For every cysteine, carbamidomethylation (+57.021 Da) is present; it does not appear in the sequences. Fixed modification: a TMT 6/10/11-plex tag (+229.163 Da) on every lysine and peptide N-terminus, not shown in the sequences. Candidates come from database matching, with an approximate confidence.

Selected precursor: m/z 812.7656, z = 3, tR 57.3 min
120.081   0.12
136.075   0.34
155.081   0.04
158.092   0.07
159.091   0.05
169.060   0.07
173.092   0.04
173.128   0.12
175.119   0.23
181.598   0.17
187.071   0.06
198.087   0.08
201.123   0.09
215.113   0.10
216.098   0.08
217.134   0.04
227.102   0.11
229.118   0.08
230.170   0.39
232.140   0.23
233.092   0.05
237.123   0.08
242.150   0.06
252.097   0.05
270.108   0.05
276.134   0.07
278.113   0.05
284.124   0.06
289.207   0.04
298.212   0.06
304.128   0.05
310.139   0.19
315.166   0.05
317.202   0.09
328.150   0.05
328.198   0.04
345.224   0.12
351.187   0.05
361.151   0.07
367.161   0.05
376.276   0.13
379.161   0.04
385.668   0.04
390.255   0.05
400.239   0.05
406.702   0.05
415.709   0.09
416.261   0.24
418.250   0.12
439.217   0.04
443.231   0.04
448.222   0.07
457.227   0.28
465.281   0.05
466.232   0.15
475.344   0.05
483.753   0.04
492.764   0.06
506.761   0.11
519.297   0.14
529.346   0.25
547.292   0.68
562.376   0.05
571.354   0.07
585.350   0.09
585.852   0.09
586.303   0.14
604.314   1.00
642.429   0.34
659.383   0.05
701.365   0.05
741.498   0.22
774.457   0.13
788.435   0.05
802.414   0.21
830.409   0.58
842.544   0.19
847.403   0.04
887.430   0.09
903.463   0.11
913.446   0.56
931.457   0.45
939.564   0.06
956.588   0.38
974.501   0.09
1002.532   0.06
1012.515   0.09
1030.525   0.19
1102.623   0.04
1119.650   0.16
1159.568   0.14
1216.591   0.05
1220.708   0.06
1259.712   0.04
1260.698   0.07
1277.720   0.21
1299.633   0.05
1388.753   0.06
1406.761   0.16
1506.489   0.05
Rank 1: STEGPETVEGTYNTVLLAIGR, almost certain
Modifications: only the fixed ones
Molecular formula: C103[13C]4H175N26[15N]O37
Calculated mass: 2435.2747 Da
Cleavages seen: 20 of 20
Measured neutral mass: 2435.275 Da
Residues whose order the peaks leave open: none
Peak identities: 136.075 imm. Y; 155.081 int. GP; 158.092 y1-NH3; 169.060 int. EG-H2O; 173.128 int. TV-CO; 175.119 y1; 187.071 int. EG; 198.087 int. NT-H2O; 201.123 int. TV; 215.113 y2-NH3; 216.098 int. NT; 227.102 int. PE; 229.118 int. VE; 230.170 whole tag; 232.140 y2; 242.150 int. AIG; 278.113 int. YN; 284.124 int. EGP; 289.207 a1; 298.212 int. LLA; 310.139 int. PET-H2O; 315.166 int. NTV; 317.202 b1; 328.150 int. PET; 328.198 y3-NH3; 345.224 y3; 361.151 int. TYN-H2O; 379.161 int. TYN; 390.255 a2; 400.239 b2-H2O; 416.261 y4; 418.250 b2; 519.297 a3; 529.346 y5; 547.292 b3; 586.303 b4-H2O; 604.314 b4; 642.429 y6; 701.365 b5; 741.498 y7; 802.414 a6; 830.409 b6; 842.544 y8; 903.463 a7; 913.446 b7-H2O; 931.457 b7; 939.564 y9-NH3; 956.588 y9; 1002.532 a8; 1012.515 b8-H2O; 1030.525 b8; 1102.623 y10-NH3; 1119.650 y10; 1159.568 b9; 1216.591 b10; 1220.708 y11; 1259.712 y12-H2O; 1260.698 y12-NH3; 1277.720 y12; 1299.633 b11-H2O; 1388.753 y13-H2O; 1406.761 y13

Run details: Sample source (organism): Rattus norvegicus. The peptides result from digestion with trypsin. Run on Orbitrap Fusion, fragmented with HCD.